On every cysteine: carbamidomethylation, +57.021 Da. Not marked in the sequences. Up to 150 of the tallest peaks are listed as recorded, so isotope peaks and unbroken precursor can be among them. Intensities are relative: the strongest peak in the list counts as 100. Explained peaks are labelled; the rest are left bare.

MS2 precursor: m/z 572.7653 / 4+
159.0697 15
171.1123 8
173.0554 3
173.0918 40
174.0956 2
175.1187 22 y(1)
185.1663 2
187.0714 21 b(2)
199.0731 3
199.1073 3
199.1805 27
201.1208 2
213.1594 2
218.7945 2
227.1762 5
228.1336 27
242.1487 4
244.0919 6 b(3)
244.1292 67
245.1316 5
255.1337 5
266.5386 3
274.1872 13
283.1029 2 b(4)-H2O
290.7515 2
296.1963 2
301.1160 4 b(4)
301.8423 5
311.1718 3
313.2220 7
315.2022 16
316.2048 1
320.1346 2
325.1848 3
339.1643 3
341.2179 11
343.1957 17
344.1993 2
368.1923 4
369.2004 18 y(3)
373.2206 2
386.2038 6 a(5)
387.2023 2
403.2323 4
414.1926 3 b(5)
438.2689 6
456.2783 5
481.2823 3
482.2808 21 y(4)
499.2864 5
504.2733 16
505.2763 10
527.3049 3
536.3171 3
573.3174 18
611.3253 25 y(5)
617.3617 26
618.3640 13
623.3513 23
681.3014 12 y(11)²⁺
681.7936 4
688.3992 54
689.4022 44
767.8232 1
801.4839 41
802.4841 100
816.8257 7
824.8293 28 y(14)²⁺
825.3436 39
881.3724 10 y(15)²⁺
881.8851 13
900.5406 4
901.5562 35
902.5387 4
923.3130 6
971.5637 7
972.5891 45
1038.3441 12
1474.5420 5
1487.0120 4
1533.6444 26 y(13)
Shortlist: {"GEGGLLLN[Deamidated]GDGDRFCDELGHR": "probable, 90%"}
Modifications: deamidation on N8
Calculated mass: 2287.0288 Da
Precursor error: +1.5 ppm
Matched intensity: 19%
Backbone bonds with an ion: 12 of 20
Protein: fumarate reductase (NADH) (SMACR_05782, A0A8S8ZKZ3)
Organism: Sordaria macrospora
Precursor neutral mass: 2287.032 Da
Order taken from the database: G1-E2, G9-D10, G11-D16, G19-H20

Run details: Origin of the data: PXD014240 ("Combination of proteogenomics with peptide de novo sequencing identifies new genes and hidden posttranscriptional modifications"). Sample from Sordaria macrospora. Sample details: strain: R19027 (wild type); genotype: wild type; genome: PRJNA391581; material: mycelium; time: 7 days; medium: BMM liquid medium; method: trypsin digestion, pH 8. The enzyme used for digestion was trypsin.